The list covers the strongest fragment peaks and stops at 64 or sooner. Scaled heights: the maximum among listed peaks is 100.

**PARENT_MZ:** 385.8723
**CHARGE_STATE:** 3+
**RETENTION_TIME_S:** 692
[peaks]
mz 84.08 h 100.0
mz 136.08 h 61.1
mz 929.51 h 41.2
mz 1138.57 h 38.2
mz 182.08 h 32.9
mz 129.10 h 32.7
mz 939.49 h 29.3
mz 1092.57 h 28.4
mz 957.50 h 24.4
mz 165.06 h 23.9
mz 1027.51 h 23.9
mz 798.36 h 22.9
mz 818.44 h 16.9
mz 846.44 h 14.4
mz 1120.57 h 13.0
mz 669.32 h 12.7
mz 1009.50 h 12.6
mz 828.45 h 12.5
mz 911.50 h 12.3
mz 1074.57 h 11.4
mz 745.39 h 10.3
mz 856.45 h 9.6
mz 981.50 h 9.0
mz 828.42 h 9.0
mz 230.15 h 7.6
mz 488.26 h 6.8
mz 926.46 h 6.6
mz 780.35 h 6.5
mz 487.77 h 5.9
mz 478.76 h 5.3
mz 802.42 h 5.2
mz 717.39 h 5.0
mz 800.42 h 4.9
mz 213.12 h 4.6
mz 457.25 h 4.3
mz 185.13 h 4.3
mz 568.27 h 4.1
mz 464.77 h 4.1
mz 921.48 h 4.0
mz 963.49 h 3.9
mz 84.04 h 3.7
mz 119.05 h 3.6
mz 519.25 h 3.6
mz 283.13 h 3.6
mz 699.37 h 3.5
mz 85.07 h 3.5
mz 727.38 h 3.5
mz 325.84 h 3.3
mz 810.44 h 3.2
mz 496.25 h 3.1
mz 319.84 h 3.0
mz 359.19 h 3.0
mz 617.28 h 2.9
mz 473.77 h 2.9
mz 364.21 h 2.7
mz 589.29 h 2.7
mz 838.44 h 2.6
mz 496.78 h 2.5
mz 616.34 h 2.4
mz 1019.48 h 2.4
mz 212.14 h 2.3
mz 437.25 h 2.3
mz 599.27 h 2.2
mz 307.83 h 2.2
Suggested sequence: KTKETRETY
P(correct): 0.99
Also possible: none
Elemental formula: C49H82N14O18 | Share of listed intensity explained: 47% | Bond coverage: 7 of 8 | Protein's organism: Homo sapiens | Observed mass: 1154.595 Da | Order taken from the database: R6-E7
Labelled peaks: [(84.04, "imm E-18"), (84.08, "imm K-17"), (136.08, "imm Y"), (182.08, "y1"), (212.14, "b2-18"), (213.12, "b2-17"), (230.15, "b2"), (283.13, "y2"), (359.19, "int. TKE"), (364.21, "b6-17^2+"), (437.25, "b7^2+"), (478.76, "b8-18^2+"), (487.77, "b8^2+"), (568.27, "y4"), (669.32, "y5"), (780.35, "y6-18"), (798.36, "y6"), (856.45, "b7-17"), (926.46, "y7"), (957.50, "b8-17"), (1009.50, "y8-18"), (1027.51, "y8")]

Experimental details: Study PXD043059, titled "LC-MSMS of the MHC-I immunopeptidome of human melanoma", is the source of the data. The sample analysed here came from Homo sapiens. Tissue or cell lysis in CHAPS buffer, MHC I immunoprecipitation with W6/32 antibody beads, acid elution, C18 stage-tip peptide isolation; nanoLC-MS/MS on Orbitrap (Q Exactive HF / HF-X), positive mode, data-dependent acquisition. Sample conditions: extract: MHC class I immunoprecipitated peptides. No digest: the peptides were measured without adding a protease.